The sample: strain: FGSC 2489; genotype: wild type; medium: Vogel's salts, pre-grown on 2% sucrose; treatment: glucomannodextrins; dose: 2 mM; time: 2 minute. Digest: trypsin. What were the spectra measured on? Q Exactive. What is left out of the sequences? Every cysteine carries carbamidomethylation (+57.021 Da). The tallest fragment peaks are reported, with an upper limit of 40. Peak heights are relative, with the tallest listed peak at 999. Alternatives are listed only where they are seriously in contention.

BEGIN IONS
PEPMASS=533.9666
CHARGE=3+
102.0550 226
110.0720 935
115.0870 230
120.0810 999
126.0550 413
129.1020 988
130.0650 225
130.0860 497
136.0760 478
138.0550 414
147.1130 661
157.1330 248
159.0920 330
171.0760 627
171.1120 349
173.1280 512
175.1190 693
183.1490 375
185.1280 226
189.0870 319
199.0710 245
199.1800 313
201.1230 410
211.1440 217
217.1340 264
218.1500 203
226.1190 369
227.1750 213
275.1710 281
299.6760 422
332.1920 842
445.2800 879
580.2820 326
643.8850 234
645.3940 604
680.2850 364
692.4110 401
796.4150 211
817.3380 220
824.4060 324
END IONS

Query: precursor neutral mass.
Using (m/z − 1.00728) × 3, the mass is 1598.878 Da.

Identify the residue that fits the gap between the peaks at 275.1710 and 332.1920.
Observed difference: 57.0210. Matching residue: glycine (G). Residue mass: 57.0215.

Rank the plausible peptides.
{"ESPQRPFLSILGGAK": 0.99}

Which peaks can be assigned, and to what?
y1 = 147.11, y2 = 218.15, y3 = 275.17, y4 = 332.19, y5 = 445.28, y7 = 645.39, y12++ = 643.89, y13++ = 692.41, y1-H2O = 129.10, y1-NH3 = 130.09, y2-NH3 = 201.12, b2-H2O = 199.07, b5-H2O = 580.28, b7-H2O = 824.41, a1 = 102.06, a2 = 189.09, LG internal = 171.11, IL-CO internal = 199.18, PQ internal = 226.12, IL internal = 227.18, imm F = 120.08

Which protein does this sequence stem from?
Phosphoglycerate kinase (pgk-1, P38667), residues 202 to 216.

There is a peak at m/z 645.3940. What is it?
The peak at m/z 645.3940 is assigned to y7, which represents the last 7 residues (SILGGAK), charge 1+.

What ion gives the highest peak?
The peak at m/z 120.0810 belongs to imm F, i.e. the immonium ion of phenylalanine.

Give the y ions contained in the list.
y1, y2, y3, y4, y5, y7, y12 and y13.